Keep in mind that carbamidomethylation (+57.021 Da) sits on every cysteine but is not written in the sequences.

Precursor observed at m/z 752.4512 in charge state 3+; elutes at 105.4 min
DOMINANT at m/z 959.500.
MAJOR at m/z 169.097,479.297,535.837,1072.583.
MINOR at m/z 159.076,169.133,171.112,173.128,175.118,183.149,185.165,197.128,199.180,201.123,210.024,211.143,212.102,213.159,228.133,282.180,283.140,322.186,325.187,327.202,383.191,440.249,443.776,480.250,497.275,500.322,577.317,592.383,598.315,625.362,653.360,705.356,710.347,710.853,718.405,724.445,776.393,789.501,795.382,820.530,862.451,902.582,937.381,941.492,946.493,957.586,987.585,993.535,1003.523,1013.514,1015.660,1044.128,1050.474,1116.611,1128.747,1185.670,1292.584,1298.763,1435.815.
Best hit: APLGGVILVHLIIPGLN[Deamidated]ETTVK - probable, 90%
Modifications: deamidation on N17
Molecular formula: C105H179N25O29
Calculated monoisotopic mass: 2254.3301 Da
Error: +0.8 ppm
Intensity explained: 60%
Cleavages seen: 9 of 21
Species: Homo sapiens
Ions assigned: y9 at 959.500; b10²⁺ at 479.297; b11²⁺ at 535.837; y10 at 1072.583; b2 at 169.097; y11 at 1185.670; int(PGLN[Deamidated]) at 383.191; int(PL-CO) at 183.149; b9 at 820.530; y13 at 1435.815; y9²⁺ at 480.250; y19²⁺ at 987.585; y12 at 1298.763; int(VI-CO) at 185.165; int(TV) at 201.123; b12²⁺ at 592.383; y20²⁺ at 1044.128; y5 at 577.317; int(LGGV) at 327.202; y8 at 862.451; int(VI) at 213.159; int(PL) at 211.143; int(PLGG) at 325.187; b10 at 957.586; int(LGG) at 228.133; int(LG) at 171.112; int(TV-CO) at 173.128; b3 at 282.180; y9-H2O at 941.492; y13²⁺ at 718.405

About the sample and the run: The biological source of the sample is Homo sapiens. Sample details: material: lung tissue; clinical group: adjacent non-malignant lung tissue; method: nanoLC-MS/MS, Q Exactive Plus, data-dependent, label-free. Protease used: trypsin. Fragmentation: HCD.